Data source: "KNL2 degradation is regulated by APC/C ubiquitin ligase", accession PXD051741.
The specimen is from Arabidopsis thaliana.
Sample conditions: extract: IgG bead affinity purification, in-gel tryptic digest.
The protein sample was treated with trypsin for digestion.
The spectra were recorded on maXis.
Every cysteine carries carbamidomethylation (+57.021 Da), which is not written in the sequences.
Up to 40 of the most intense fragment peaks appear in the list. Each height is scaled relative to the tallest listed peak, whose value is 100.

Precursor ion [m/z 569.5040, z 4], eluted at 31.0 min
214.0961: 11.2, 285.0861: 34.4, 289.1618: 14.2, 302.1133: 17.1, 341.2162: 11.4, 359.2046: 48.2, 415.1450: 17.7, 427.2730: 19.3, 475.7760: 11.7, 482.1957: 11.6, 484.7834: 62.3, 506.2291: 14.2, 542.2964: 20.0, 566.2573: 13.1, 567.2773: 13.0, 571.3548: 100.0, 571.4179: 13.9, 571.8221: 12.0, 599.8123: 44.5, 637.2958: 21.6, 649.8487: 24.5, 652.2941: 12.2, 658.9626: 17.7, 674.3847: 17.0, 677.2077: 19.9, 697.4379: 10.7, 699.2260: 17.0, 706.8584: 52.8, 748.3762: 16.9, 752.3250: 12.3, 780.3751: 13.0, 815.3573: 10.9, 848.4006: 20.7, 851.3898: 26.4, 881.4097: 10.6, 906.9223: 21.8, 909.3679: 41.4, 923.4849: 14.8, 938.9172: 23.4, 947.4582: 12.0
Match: WDPDSDM[Oxidation]DVDDDRKPIPSR
Confidence in the match: 99%
Competing matches: none close
Calculated mass: 2273.9859 Da
Mass error: +0.4 ppm
Intensity explained: 45%
Backbone bonds with an ion: 11 of 18
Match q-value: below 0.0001
Neutral mass: 2273.987 Da
Stretches of unproven order: W1-D2, S5-D6, D8-V9, K14-I16, P17-R19
Explained peaks: b2 302.1133, y3 359.2046, internal-DPDS 415.1450, y7^2+ 427.2730, y8-H2O^2+ 475.7760, y8^2+ 484.7834, y9^2+ 542.2964, y10^2+ 599.8123, internal-PDSDM[Oxidation]D 677.2077, y6 697.4379, y12^2+ 706.8584, y13-CH4SO^2+ 748.3762, y13^2+ 780.3751, y15^2+ 881.4097, y16-CH4SO^2+ 906.9223, y16^2+ 938.9172